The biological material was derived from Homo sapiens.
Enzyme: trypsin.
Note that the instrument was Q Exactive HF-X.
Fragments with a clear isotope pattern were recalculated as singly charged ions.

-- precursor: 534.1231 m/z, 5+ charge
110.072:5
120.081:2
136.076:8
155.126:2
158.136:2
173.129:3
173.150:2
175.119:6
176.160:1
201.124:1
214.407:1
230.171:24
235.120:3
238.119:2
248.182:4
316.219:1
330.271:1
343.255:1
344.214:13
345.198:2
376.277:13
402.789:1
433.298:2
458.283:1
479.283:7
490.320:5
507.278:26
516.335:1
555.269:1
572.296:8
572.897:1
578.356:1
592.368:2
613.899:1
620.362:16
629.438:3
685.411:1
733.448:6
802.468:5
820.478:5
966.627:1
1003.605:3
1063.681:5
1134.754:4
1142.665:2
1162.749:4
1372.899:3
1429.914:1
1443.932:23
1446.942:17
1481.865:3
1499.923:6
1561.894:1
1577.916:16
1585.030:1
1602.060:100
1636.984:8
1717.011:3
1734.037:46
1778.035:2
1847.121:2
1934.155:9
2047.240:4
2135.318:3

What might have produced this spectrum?
[TMT6plex]-NYLLSLPHK[TMT6plex]NK[TMT6plex]VPWNR
Certainty: confident
Could also be: none

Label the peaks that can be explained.
1734.04 -> y10; 507.28 -> b2; 230.17 -> tag ion; 620.36 -> b3; 344.21 -> b1; 1934.16 -> y12; 572.30 -> y4; 1636.98 -> y9; 136.08 -> Y immonium; 479.28 -> a2; 175.12 -> y1; 1499.92 -> y8; 733.45 -> b4; 820.48 -> b5; 1063.68 -> internal-PHK[TMT6plex]NK[TMT6plex]; 802.47 -> b5-H2O; 110.07 -> H immonium; 1162.75 -> internal-PHK[TMT6plex]NK[TMT6plex]V; 2047.24 -> y13; 1717.01 -> y10-NH3; 173.13 -> internal-LS-CO; 235.12 -> internal-PH; 1847.12 -> y11; 592.37 -> a3; 1142.67 -> y7; 555.27 -> y4-NH3; 966.63 -> internal-HK[TMT6plex]NK[TMT6plex]; 316.22 -> a1; 201.12 -> internal-LS

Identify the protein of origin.
Mitogen-activated protein kinase 1 (MAPK1, P28482), residues 262 to 277.

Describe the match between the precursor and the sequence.
Error +0.1 ppm vs. calculated m/z 534.1231.

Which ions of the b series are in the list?
b1, b2, b3, b4 and b5.

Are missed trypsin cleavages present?
Total missed: 2 (after K9 and K11).